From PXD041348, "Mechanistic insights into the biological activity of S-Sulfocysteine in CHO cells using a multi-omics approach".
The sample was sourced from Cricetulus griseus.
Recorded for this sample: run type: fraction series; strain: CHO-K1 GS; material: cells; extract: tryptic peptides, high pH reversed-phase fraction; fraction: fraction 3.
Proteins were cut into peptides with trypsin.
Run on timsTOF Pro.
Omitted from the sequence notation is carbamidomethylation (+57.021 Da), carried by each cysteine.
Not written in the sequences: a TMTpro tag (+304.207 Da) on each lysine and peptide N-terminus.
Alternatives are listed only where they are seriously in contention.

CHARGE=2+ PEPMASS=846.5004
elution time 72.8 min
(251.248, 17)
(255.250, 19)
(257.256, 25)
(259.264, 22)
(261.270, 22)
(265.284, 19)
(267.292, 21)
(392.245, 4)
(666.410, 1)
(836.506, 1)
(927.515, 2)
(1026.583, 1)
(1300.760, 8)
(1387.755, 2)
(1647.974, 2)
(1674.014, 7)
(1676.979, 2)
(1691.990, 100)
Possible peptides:
1. SPGPNVAVNTK (very likely)
Molecular formula: C62[13C]14H128N16[15N]4O22; Share of listed intensity explained: 43%; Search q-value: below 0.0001; Source protein: Basement membrane-specific heparan sulfate proteoglycan core protein (Hspg2, A0A8C2N3A8); Residues: 4316-4326; Organism: Cricetulus griseus; Observed mass: 1690.986 Da; Order not fixed by the main ion series: P2-V6, N9-K11
Annotation:
ion	m/z
b1	392.245
y3	666.410
y5	836.506
b7	927.515
b8	1026.583
y10	1300.760
precursor	1691.990